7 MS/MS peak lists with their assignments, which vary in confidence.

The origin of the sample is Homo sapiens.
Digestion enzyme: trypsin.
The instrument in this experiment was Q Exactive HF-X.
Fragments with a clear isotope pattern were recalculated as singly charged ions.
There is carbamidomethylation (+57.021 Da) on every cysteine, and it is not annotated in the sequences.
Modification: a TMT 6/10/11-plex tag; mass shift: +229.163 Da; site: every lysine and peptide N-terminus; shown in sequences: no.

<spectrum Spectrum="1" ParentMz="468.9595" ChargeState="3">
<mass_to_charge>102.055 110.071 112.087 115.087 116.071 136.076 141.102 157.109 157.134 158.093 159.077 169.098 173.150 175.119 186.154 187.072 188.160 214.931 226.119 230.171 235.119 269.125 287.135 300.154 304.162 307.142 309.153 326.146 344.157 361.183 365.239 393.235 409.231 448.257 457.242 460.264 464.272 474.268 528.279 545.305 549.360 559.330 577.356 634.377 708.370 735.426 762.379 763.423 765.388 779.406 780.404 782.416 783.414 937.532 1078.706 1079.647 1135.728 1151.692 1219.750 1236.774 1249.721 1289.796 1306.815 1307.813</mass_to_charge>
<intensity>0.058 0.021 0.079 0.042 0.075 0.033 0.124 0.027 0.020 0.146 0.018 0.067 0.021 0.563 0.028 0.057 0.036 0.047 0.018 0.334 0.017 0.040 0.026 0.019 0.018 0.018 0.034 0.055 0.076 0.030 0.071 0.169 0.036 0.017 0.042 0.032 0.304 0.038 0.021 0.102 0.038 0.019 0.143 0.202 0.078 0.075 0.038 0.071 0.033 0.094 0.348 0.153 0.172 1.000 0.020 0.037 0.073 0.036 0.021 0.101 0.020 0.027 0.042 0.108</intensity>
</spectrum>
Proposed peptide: YALRLLRDR
Confidence: 0.70
Close rivals: another sequence or form [0.30]
Peak annotations:
| m/z | ion |
|---|---|
| 175.12 | y1 |
| 559.33 | y4 |
| 393.24 | b1 |
| 464.27 | b2 |
| 577.36 | b3 |
| 157.11 | y1-H2O |
| 158.09 | y1-NH3 |
| 365.24 | a1 |
| 549.36 | a3 |
| 112.09 | imm. R-NH3 |
| 136.08 | imm. Y |
| 230.17 | intact tag |

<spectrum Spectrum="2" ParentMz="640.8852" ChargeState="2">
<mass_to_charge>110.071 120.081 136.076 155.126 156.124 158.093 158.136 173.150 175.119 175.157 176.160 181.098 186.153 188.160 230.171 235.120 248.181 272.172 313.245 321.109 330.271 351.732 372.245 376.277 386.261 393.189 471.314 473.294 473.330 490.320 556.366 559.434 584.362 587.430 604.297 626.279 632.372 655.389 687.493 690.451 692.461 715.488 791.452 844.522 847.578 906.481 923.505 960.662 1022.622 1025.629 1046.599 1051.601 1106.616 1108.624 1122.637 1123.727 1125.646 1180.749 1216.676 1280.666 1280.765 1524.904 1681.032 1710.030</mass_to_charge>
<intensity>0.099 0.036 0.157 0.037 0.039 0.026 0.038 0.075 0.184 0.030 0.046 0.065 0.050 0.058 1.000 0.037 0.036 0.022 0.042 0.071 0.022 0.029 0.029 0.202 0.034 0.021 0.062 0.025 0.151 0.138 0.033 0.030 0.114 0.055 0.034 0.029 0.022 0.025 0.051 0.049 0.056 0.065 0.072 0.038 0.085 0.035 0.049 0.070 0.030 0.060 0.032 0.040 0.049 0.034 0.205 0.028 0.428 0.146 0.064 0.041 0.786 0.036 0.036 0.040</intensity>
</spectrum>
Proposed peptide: none found

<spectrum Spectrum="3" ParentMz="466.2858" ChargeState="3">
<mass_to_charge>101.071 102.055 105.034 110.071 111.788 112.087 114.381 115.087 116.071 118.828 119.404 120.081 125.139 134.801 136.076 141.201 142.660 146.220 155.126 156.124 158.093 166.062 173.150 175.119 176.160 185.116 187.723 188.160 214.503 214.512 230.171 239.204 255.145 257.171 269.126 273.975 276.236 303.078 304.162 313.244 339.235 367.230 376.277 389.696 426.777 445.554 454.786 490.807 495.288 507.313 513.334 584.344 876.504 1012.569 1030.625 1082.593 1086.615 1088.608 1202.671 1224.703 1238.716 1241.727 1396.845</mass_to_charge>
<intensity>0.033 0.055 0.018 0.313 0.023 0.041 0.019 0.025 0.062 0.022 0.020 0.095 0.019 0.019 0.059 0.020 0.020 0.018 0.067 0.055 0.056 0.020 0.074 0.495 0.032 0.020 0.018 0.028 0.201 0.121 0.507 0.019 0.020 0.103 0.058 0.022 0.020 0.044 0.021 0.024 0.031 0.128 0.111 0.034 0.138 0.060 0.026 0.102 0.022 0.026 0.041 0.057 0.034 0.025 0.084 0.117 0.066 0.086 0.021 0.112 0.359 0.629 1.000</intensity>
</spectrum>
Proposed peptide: HQKQLER
Confidence: 0.90
Close rivals: none found
Peak annotations:
| m/z | ion |
|---|---|
| 175.12 | y1 |
| 304.16 | y2 |
| 1030.63 | y6 |
| 367.23 | b1 |
| 495.29 | b2 |
| 426.78 | b3++ |
| 490.81 | b4++ |
| 158.09 | y1-NH3 |
| 339.24 | a1 |
| 1396.85 | precursor |
| 101.07 | imm. Q |
| 102.06 | imm. E |
| 110.07 | imm. H |
| 112.09 | imm. R-NH3 |
| 230.17 | intact tag |

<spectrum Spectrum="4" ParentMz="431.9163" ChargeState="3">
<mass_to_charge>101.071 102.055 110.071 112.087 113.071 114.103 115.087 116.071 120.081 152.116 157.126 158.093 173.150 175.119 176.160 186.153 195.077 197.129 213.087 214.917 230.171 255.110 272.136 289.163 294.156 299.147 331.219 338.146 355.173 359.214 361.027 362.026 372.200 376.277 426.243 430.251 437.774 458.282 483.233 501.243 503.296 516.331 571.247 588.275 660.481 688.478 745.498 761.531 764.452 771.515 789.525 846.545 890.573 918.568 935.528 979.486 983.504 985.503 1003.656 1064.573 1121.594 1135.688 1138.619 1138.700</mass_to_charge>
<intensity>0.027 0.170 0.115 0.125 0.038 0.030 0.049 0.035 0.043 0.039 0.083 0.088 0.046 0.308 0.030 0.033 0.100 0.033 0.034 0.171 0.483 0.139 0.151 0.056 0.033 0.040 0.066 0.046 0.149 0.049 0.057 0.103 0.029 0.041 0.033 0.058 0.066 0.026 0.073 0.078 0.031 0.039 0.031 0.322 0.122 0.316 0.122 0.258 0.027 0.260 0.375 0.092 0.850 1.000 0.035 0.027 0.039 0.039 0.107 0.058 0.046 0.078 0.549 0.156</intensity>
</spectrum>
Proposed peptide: EAMKSNR
Confidence: 0.50
Close rivals: another sequence or form [0.50]
Peak annotations:
| m/z | ion |
|---|---|
| 175.12 | y1 |
| 289.16 | y2 |
| 935.53 | y6 |
| 359.21 | b1 |
| 430.25 | b2 |
| 503.30 | b5++ |
| 158.09 | y1-NH3 |
| 272.14 | y2-NH3 |
| 331.22 | a1 |
| 426.24 | precursor-NH3+++ |
| 102.06 | imm. E |
| 112.09 | imm. R-NH3 |
| 230.17 | intact tag |

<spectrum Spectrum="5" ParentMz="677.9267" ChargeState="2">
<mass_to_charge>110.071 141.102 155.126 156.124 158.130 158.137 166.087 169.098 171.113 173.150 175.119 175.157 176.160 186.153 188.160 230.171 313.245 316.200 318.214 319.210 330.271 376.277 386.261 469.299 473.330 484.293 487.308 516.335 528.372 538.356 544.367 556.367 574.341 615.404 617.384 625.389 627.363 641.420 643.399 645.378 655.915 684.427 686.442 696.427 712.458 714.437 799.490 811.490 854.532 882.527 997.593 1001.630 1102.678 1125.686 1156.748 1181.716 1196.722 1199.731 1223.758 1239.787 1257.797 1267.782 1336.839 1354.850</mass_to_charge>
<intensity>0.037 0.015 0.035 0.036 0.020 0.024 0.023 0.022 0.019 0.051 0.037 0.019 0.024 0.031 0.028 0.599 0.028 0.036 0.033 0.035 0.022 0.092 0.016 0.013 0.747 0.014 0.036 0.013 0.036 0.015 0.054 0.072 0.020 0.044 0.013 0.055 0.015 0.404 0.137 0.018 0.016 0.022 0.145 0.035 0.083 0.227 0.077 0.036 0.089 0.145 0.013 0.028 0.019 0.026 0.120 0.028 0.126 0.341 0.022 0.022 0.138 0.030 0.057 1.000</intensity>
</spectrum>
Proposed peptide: unidentified

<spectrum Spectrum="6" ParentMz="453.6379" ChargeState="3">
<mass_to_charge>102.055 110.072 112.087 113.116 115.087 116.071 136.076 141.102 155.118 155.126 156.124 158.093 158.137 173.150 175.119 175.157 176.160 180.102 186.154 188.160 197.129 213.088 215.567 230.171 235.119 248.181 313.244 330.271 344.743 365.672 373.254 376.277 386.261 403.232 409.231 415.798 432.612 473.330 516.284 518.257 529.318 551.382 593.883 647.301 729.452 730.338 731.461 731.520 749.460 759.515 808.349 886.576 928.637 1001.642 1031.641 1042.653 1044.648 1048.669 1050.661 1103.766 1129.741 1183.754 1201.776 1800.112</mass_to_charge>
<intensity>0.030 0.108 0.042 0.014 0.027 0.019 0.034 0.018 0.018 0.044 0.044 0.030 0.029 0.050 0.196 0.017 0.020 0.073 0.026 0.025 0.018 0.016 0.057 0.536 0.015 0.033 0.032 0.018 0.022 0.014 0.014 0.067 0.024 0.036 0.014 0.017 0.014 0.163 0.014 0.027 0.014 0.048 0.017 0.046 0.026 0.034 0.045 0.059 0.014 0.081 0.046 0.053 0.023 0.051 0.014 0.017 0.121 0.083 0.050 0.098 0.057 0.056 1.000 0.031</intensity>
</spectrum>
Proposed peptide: unknown

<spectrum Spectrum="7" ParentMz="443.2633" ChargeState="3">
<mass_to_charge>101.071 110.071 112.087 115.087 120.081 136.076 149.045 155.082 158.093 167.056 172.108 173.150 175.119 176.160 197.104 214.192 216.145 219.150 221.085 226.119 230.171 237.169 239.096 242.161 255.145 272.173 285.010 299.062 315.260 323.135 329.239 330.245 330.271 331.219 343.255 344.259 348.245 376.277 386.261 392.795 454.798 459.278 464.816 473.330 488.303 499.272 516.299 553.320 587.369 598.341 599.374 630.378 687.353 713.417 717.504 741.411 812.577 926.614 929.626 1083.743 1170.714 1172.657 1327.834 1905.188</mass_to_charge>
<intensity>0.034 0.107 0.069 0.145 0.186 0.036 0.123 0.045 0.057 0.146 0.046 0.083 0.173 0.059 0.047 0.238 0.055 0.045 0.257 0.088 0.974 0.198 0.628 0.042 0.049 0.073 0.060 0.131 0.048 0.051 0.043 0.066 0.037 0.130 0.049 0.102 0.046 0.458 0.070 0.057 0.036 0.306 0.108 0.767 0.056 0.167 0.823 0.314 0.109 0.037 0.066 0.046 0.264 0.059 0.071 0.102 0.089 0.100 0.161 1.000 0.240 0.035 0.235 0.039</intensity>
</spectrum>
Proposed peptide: no peptide assigned